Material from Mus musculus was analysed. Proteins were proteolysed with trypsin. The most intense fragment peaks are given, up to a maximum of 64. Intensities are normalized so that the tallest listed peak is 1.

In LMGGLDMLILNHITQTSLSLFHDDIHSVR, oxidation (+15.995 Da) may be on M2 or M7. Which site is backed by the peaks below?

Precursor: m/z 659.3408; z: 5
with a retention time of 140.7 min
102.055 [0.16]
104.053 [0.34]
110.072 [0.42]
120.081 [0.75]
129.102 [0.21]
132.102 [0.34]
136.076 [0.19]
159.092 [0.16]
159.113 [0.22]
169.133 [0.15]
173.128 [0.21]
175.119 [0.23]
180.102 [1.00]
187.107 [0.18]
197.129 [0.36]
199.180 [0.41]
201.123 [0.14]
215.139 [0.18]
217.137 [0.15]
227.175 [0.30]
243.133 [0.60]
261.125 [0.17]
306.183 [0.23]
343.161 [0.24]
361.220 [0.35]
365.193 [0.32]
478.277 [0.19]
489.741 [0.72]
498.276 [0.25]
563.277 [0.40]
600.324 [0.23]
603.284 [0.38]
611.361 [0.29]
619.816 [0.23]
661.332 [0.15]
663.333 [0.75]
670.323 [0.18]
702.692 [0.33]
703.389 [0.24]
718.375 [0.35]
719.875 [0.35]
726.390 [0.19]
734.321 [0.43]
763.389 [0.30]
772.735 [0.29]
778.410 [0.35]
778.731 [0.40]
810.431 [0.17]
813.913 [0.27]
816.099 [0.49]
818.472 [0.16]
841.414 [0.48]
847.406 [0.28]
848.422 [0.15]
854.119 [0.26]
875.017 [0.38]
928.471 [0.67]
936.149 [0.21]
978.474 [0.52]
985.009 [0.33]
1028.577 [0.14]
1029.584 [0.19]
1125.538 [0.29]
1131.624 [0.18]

It is M2, and not M7, that fits b2 at 261.125 and b6 at 603.284. The modification is assigned to M2: LM[Oxidation]GGLDMLILNHITQTSLSLFHDDIHSVR.

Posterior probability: 0.98
Fragment assignments:
imm(F): 120.081
y11++: 663.333
y8++: 489.741
y16++: 928.471
y8: 978.474
y21+++: 816.099
y7: 841.414
b7: 734.321
imm(H): 110.072
int(LI-CO): 199.180
y9++: 563.277
b6: 603.284
b2-CH4SO: 197.129
y20+++: 778.410
y12++: 719.875
y3: 361.220
imm(M): 104.053
y17++: 985.009
y18+++: 702.692
int(LNH): 365.193
int(LI): 227.175
y13++: 763.389
y5: 611.361
y9: 1125.538
b8: 847.406
y14++: 813.913
y4: 498.276
int(GGLD): 343.161
y10++: 619.816
y5++: 306.183
y1: 175.119
int(SV-CO): 159.113
int(SL-CO): 173.128
y6: 726.390
int(ILNH): 478.277
b7-CH4SO: 670.323
int(SV): 187.107
int(IT): 215.139
b2: 261.125
int(SL): 201.123